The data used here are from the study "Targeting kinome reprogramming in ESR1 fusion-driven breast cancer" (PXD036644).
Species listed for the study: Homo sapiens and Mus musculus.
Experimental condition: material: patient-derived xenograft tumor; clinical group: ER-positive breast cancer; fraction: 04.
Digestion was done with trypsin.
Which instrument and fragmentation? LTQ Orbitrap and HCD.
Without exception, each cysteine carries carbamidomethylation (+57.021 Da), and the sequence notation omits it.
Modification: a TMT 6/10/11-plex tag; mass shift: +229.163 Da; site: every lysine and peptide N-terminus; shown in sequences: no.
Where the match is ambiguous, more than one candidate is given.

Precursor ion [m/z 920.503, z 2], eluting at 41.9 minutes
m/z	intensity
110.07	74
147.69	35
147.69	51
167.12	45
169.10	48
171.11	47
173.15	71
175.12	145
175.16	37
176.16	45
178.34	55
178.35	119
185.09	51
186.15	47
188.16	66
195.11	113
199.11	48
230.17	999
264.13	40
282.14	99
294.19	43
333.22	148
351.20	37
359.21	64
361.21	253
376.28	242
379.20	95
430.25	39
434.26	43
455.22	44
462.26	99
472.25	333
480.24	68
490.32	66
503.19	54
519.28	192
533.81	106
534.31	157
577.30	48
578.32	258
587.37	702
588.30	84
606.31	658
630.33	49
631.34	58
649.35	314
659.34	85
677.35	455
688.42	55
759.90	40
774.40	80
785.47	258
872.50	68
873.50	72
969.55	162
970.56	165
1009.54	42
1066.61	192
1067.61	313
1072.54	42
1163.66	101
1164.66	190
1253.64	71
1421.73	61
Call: MTGSAPPPSPTPNK, probability 0.99
Molecular formula: C75[13C]8H136N18[15N]2O24S
Monoisotopic mass: 1838.9966 Da
Intensity explained: 74%
Cleavages seen: 13 of 13
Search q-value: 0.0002
Neutral mass: 1838.991 Da
Order not shown by the fragments: none
Identified fragments: 167.12: int. PP-CO; 169.10: int. AP; 171.11: int. PT-CO; 185.09: int. PS; 195.11: int. PP; 199.11: int. PT; 230.17: whole tag; 264.13: int. PPS-H2O; 282.14: int. PPS; 333.22: a1; 361.21: b1; 376.28: y1; 379.20: int. PPPS; 434.26: a2; 462.26: b2; 480.24: int. PPSPT; 490.32: y2; 519.28: b3; 533.81: y8++; 577.30: int. PPPSPT; 578.32: a4; 587.37: y3; 588.30: b4-H2O; 606.31: b4; 649.35: a5; 659.34: b5-H2O; 677.35: b5; 688.42: y4; 774.40: b6; 785.47: y5; 872.50: y6; 873.50: y6 isotope; 969.55: y7; 970.56: y7 isotope; 1066.61: y8; 1163.66: y9; 1253.64: b11